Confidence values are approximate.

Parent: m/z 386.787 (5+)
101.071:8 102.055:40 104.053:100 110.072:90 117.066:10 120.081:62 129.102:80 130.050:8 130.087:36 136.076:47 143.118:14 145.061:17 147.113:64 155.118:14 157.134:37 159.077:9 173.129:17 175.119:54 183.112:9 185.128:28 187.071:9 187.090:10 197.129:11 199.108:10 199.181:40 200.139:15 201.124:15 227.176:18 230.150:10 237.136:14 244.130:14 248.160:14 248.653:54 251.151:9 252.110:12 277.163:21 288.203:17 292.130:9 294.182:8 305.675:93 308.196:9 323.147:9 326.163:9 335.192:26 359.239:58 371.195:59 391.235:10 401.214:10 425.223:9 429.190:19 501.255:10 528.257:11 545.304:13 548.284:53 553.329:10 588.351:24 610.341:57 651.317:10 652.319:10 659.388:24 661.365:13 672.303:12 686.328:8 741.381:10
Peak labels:
imm. M	104.053
y6^2	305.675
imm. H	110.072
y7^2	371.195
y3	359.239
y6	610.341
y1	175.119
y4^2	248.653
imm. Y	136.076
imm. E	102.055
internal AI-28	157.134
internal AI	185.128
y5^2	277.163
internal YQH	429.190
b2	145.061
internal VT-28	173.129
y2	288.203
internal VT	201.124
internal HV	237.136
b3	244.130
b6	672.303
internal GGH	252.110
internal VYQH	528.257
a2	117.066
y7	741.381
internal TG	159.077
internal VT-18	183.112
internal GE	187.071
internal GGHA	323.147
internal YQ	292.130
imm. Q	101.071
Putative peptide: SGVYQHVTGEMMGGHAIR
Match confidence: 99%
Other possibilities: none in contention
PTMs: none; Formula: C81H128N26O25S2; Explained intensity: 59%; Protein match: Cathepsin B (CTSB, P07858); Location: 264-281

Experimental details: Biological source: Homo sapiens. Experimental condition: material: liver tissue; method: LC-MS/MS, Q Exactive HF. Digestion enzyme: trypsin. Spectra were acquired by HCD fragmentation.